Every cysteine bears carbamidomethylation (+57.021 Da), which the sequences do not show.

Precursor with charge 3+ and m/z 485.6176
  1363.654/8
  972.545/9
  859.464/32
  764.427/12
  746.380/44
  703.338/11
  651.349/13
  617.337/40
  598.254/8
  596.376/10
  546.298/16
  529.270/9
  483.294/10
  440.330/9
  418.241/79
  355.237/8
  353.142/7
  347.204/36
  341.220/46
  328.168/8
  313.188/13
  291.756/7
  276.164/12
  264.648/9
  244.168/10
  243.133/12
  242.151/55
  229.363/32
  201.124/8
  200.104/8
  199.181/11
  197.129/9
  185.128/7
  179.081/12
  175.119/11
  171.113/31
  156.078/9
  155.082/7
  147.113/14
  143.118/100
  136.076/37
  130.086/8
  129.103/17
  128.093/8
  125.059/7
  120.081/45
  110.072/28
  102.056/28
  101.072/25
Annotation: immonium Q = 101.072; immonium E = 102.056; a2 = 143.118; b2 = 171.113; y1 = 175.119; internal IA = 185.128; internal AQ = 200.104; b3 = 242.151; internal LE = 243.133; y5-H2O(2+) = 264.648; y2 = 276.164; internal ALQ = 313.188; y3 = 347.204; b4 = 355.237; y4 = 418.241; b5 = 483.294; y5-NH3 = 529.270; y5 = 546.298; b6 = 596.376; y6 = 617.337; y7 = 746.380; y8 = 859.464; y9 = 972.545
Top hit: GIALQLLEAQAATR (prob. 99%)
Chemical formula: C63H111N19O20
Matched intensity: 61%
Bond coverage: 12 of 13
Species: Mus musculus
Residues the ladder does not order: G1-I2

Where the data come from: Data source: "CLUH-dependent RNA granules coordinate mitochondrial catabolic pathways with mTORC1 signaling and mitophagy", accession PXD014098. The sample is from Mus musculus. The sample: material: primary hepatocytes; genotype: liver-specific Cluh knockout. The digest was prepared with trypsin. Measured on Q Exactive (HCD).